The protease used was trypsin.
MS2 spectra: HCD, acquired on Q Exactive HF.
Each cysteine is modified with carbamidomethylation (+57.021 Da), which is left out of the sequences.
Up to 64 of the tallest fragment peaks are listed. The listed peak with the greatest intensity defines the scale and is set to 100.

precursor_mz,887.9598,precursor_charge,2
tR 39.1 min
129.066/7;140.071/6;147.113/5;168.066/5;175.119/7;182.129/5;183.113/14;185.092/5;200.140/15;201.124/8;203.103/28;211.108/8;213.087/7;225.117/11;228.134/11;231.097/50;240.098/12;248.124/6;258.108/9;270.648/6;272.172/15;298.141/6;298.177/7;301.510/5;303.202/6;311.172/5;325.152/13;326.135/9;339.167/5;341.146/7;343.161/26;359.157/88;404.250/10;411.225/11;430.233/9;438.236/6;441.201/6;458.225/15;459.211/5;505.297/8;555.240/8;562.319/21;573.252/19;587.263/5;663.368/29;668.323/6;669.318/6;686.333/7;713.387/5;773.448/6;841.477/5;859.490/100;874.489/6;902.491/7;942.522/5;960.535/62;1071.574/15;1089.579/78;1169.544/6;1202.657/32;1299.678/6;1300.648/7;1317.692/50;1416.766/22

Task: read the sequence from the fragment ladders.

The precursor at m/z 887.9598 with charge 2+ has a neutral mass of 1773.905 Da.

y series | from C-terminus | start H2O + H+ (19.018):
y1 147.113: +128.095 = K
y? 303.202: +156.089 = a gap, perhaps R, or G + V
y? 404.250: +101.048 = T
y? 505.297: +101.047 = T
y? 562.319: +57.022 = G
y? 663.368: +101.049 = T
y? 859.490: +196.122 = a gap, perhaps P + V
y? 960.535: +101.045 = T
y? 1089.579: +129.044 = E
y? 1202.657: +113.078 = L/I
y? 1317.692: +115.035 = D
y? 1416.766: +99.074 = V
What remains between the final y ion and the whole peptide (MH+)? 358.15 = unidentified residues

The b ions, taken from the N-terminus, build up from a proton (1.007):
b2 231.097: +230.090 = a gap, perhaps E + T, or M + V
b3 359.157: +128.060 = Q
b4 458.225: +99.068 = V
b5 573.252: +115.027 = D
b6 686.333: +113.081 = L/I

These singly charged ions give only part of the sequence: [gap 230.090]QVDLET[gap 196.122]TGTT[gap 156.089]K. I and L are not distinguished.

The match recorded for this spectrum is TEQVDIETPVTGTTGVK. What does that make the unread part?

230.090 = TE (calculated 230.090)
196.122 = PV (calculated 196.121)
156.089 = GV (calculated 156.090)
Calculated mass 1773.900 Da; observed 1773.905 Da.

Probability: 0.99
Assigned peaks:
m/z 147.113: y1
m/z 183.113: int VT-H2O
m/z 200.140: int QV-CO
m/z 201.124: int VT
m/z 203.103: a2
m/z 213.087: b2-H2O
m/z 228.134: int QV
m/z 231.097: b2
m/z 240.098: int EQ-H2O
m/z 258.108: int EQ
m/z 298.177: int TPV
m/z 303.202: y3
m/z 341.146: b3-H2O
m/z 343.161: int QVD
m/z 359.157: b3
m/z 404.250: y4
m/z 430.233: a4
m/z 441.201: b4-NH3
m/z 458.225: b4
m/z 459.211: int DIET
m/z 505.297: y5
m/z 555.240: b5-H2O
m/z 562.319: y6
m/z 573.252: b5
m/z 663.368: y7
m/z 668.323: b6-H2O
m/z 686.333: b6
m/z 841.477: y9-H2O
m/z 859.490: y9
m/z 942.522: y10-H2O
m/z 960.535: y10
m/z 1071.574: y11-H2O
m/z 1089.579: y11
m/z 1202.657: y12
m/z 1299.678: y13-H2O
m/z 1317.692: y13
m/z 1416.766: y14